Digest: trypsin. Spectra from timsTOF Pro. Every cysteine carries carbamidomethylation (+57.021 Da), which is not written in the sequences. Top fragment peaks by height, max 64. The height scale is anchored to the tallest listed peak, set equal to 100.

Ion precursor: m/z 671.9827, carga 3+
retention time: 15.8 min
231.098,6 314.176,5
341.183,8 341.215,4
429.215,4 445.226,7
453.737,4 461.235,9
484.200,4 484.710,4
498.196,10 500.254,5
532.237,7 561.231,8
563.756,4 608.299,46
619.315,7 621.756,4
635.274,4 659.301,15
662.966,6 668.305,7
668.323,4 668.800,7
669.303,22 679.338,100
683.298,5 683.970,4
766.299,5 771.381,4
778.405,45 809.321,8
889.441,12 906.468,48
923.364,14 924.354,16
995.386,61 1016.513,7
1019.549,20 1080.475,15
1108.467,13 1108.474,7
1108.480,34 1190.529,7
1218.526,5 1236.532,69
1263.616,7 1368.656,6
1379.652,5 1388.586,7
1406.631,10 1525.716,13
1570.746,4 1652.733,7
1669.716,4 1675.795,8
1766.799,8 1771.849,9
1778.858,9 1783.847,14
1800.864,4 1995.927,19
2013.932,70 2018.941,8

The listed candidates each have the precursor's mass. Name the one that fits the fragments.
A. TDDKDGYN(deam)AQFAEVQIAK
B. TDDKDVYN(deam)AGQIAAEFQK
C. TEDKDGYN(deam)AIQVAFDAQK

Select C (TEDKDGYN(deam)AIQVAFDAQK). Matching b and y ions: 0 for A, 0 for B and 18 for C.

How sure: near certain
Peak labels: 231.098 b_2 | 341.215 IQV internal | 445.226 y_8-NH3²⁺ | 453.737 y_8²⁺ | 461.235 y_4 | 498.196 b_9²⁺ | 608.299 y_5 | 659.301 b_12-H2O²⁺ | 668.305 b_12²⁺ | 668.800 b_12²⁺ M+1 | 679.338 y_6 | 778.405 y_7 | 809.321 b_7 | 889.441 y_8-NH3 | 906.468 y_8 | 924.354 b_8 | 995.386 b_9 | 1019.549 y_9 | 1080.475 a_10 | 1108.480 b_10 | 1218.526 b_11-H2O | 1236.532 b_11 | 1368.656 y_12 | 1406.631 b_13 | 1766.799 y_16-NH3 | 1783.847 y_16 | 2013.932 prec